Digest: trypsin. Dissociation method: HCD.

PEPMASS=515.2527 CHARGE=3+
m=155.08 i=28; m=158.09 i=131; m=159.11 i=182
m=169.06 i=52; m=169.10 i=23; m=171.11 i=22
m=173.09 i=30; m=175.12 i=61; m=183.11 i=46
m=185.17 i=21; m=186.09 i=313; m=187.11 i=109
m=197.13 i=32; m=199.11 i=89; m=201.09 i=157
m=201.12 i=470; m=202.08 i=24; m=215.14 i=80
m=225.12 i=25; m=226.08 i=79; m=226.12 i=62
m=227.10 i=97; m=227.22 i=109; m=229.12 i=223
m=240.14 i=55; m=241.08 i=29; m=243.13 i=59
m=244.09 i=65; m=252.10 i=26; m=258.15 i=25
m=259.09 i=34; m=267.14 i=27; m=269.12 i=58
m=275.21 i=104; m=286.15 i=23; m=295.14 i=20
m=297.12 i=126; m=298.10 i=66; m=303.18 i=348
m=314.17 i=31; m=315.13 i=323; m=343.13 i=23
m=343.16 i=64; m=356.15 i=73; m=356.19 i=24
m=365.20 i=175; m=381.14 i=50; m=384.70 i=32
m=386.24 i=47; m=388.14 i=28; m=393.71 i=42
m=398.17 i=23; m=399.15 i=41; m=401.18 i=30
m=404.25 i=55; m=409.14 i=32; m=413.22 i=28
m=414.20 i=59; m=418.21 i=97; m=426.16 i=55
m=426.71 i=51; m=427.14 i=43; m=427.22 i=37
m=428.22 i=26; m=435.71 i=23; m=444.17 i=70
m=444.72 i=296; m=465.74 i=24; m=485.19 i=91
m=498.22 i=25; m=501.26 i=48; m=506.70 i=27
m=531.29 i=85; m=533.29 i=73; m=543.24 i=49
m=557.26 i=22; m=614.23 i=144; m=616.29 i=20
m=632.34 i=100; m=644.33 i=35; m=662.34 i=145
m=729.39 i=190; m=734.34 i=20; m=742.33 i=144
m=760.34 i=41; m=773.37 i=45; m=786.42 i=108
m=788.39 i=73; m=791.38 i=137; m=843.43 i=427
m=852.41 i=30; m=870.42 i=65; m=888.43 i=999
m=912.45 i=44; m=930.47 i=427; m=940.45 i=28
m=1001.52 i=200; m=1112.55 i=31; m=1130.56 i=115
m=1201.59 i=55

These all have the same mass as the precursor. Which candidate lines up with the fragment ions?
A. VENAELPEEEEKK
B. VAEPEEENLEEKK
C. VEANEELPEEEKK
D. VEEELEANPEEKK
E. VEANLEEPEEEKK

The answer is A. Count of matched b and y ions: 15 for A, 4 for B, 10 for C, 4 for D and 9 for E.

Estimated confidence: fairly confident, 90%
Assignments:
201.12,a2
229.12,b2
258.15,y4-H2O++
275.21,y2
297.12,internal ENA-H2O
314.17,internal AEL
315.13,internal ENA
343.16,b3
356.15,internal PEE
386.24,y3-H2O
388.14,internal EEE
404.25,y3
414.20,b4
428.22,internal NAEL
435.71,y7-H2O++
444.17,internal ENAE
444.72,y7++
485.19,internal PEEE
501.26,y8++
533.29,y4
543.24,b5
614.23,internal PEEEE
644.33,y5-H2O
662.34,y5
742.33,internal PEEEEK
773.37,y6-H2O
791.38,y6
870.42,y7-H2O
888.43,y7
1001.52,y8
1112.55,y9-H2O
1130.56,y9
1201.59,y10